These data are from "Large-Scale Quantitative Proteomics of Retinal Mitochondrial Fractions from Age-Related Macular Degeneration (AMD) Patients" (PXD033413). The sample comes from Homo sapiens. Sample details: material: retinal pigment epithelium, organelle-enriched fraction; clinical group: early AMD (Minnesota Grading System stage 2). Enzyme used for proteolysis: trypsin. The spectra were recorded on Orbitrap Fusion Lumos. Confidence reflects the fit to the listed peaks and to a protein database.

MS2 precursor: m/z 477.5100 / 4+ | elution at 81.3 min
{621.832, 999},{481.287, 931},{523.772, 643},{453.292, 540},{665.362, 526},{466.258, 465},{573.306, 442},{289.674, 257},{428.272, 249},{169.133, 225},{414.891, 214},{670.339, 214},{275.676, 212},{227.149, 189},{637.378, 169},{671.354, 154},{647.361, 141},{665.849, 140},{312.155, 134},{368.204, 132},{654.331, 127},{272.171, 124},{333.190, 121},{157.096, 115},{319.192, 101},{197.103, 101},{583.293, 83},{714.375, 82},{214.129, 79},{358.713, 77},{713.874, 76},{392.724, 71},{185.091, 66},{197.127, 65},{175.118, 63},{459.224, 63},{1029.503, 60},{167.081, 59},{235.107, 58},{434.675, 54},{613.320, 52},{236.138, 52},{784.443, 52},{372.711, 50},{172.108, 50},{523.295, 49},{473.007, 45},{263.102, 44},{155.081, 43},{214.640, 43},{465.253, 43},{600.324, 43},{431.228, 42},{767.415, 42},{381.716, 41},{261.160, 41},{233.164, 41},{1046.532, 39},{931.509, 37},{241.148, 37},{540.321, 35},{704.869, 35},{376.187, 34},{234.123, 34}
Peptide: GRPGLPSPVDFLAGDRPR
Probability: 99%
Next best: n/a
PTMs: none
Formula: C84H135N27O24
Precursor mass error: -3.4 ppm
Share of listed intensity explained: 79%
Bond coverage: 14 of 17
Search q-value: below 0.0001
Protein: Receptor for retinol uptake STRA6 (STRA6, Q9BX79)
Species: Homo sapiens
Measured neutral mass: 1906.011 Da
Residues whose order the peaks leave open: G1-R2, P3-G4, G14-D15
Assignments:
{621.832, 999} (y11^2),{481.287, 931} (b5),{523.772, 643} (y9^2),{453.292, 540} (a5),{665.362, 526} (none),{466.258, 465} (y8^2),{573.306, 442} (y10^2),{289.674, 257} (b6^2),{428.272, 249} (y3),{169.133, 225} (PV-CO internal),{414.891, 214} (y11^3),{670.339, 214} (none),{275.676, 212} (none),{227.149, 189} (none),{637.378, 169} (none),{671.354, 154} (y6),{647.361, 141} (b7-H2O),{665.849, 140} (none),{312.155, 134} (PVD internal),{368.204, 132} (b4),{654.331, 127} (y6-NH3),{272.171, 124} (y2),{333.190, 121} (b7^2),{157.096, 115} (PS-CO internal),{319.192, 101} (none),{197.103, 101} (b2-NH3),{583.293, 83} (y5-NH3),{714.375, 82} (y13^2+i),{214.129, 79} (b2),{358.713, 77} (none),{713.874, 76} (y13^2),{392.724, 71} (y7^2),{185.091, 66} (PS internal),{197.127, 65} (PV internal),{175.118, 63} (y1),{459.224, 63} (PVDF internal),{1029.503, 60} (y9-NH3),{167.081, 59} (PS-H2O internal),{235.107, 58} (DF-CO internal),{434.675, 54} (none),{613.320, 52} (y11-NH3^2),{236.138, 52} (none),{784.443, 52} (y7),{372.711, 50} (b8-H2O^2),{172.108, 50} (none),{523.295, 49} (none),{473.007, 45} (precursor-H2O^4),{263.102, 44} (DF internal),{155.081, 43} (PG internal),{214.640, 43} (y3^2),{465.253, 43} (none),{600.324, 43} (y5),{431.228, 42} (none),{767.415, 42} (y7-NH3),{381.716, 41} (b8^2),{261.160, 41} (FL internal),{233.164, 41} (FL-CO internal),{1046.532, 39} (y9),{931.509, 37} (y8),{241.148, 37} (b5^2),{540.321, 35} (none),{704.869, 35} (y13-H2O^2),{376.187, 34} (DFL internal),{234.123, 34} (none)